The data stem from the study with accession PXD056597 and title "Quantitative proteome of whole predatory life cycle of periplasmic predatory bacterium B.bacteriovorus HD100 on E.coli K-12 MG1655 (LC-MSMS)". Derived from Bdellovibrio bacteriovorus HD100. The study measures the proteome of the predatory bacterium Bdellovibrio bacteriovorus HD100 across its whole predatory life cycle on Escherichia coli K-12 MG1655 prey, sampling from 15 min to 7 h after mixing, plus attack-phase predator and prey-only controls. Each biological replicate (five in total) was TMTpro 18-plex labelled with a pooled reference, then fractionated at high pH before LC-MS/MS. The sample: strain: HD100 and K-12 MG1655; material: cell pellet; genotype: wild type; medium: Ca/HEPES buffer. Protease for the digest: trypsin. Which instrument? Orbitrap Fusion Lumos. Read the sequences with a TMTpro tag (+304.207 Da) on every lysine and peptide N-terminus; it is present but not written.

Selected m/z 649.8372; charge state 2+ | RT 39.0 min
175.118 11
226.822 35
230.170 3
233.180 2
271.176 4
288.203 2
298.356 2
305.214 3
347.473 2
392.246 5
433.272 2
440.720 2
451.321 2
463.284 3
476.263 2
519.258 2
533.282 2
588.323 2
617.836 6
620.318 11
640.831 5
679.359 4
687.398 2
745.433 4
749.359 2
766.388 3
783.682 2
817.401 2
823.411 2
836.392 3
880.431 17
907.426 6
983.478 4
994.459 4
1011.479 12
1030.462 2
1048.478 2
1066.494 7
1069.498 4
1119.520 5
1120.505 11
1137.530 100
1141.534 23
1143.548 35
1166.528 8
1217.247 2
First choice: SASESGGMLR (very strong)
Monoisotopic mass: 1297.6621 Da
Precursor mass error: -1.7 ppm
Bond coverage: 9 of 9
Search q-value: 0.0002
Annotation:
y1	175.12
y2	288.20
y4	476.26
y5	533.28
y6	620.32
y7	749.36
y8	836.39
y9	907.43
b1	392.25
b2	463.28
b4	679.36
b5	766.39
b6	823.41
b7	880.43
b8	1011.48
y2-NH3	271.18
a8	983.48
prec-H2O++	640.83
tag ion	305.21